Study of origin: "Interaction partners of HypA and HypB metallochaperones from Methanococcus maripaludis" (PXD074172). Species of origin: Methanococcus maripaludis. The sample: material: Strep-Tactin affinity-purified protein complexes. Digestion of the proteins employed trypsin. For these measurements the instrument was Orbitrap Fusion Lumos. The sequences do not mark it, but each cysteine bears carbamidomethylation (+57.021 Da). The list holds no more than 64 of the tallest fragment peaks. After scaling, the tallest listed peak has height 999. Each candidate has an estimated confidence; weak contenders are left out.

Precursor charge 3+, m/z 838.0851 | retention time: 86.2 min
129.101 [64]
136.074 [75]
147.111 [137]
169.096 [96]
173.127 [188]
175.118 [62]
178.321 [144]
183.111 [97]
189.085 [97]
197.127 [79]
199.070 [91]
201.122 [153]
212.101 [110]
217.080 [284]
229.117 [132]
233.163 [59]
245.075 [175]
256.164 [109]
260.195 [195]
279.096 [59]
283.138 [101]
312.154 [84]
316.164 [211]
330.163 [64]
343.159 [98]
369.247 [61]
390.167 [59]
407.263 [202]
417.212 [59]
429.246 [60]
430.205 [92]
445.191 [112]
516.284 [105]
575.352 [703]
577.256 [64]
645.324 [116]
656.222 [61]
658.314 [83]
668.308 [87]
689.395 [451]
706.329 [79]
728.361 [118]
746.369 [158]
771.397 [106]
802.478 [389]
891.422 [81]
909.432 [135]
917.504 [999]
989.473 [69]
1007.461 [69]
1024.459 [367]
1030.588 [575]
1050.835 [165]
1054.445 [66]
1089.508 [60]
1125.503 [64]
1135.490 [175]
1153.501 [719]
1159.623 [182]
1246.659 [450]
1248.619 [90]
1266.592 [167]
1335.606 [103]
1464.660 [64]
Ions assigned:
129.101 → a2
136.074 → immonium Y
147.111 → y1
169.096 → int PA
173.127 → int IS-CO
183.111 → int IS-H2O
189.085 → int SE-CO
199.070 → int SE-H2O
201.122 → int IS
212.101 → int NP
217.080 → int SE
229.117 → int ID
245.075 → int DE
256.164 → b3
260.195 → y2
279.096 → int YD
283.138 → int NPA
312.154 → int EIS-H2O
316.164 → int PAF
330.163 → int EIS
343.159 → int DIN
369.247 → b4
390.167 → int LM[Oxidation]E
407.263 → y3
417.212 → int GVLM[Oxidation]
429.246 → int PAFI
430.205 → int NPAF
445.191 → int DEIS
516.284 → b5
575.352 → y5
645.324 → b6
689.395 → y6
728.361 → b7-H2O
746.369 → b7
802.478 → y7
891.422 → b8-H2O
909.432 → b8
917.504 → y8
1024.459 → b9
1030.588 → y9
1089.508 → b10-CH4SO
1125.503 → a10
1135.490 → b10-H2O
1153.501 → b10
1159.623 → y10
1246.659 → y11
1266.592 → b11
1335.606 → b12-H2O
1464.660 → b13-H2O
Peptide: VGVLM[Oxidation]ETYDEISEIDINPAFIK, 0.99
Elemental formula: C113H178N24O38S; Theoretical neutral mass: 2511.2455 Da; Error: -4.8 ppm; Cleavages seen: 18 of 21; Precursor neutral mass: 2511.233 Da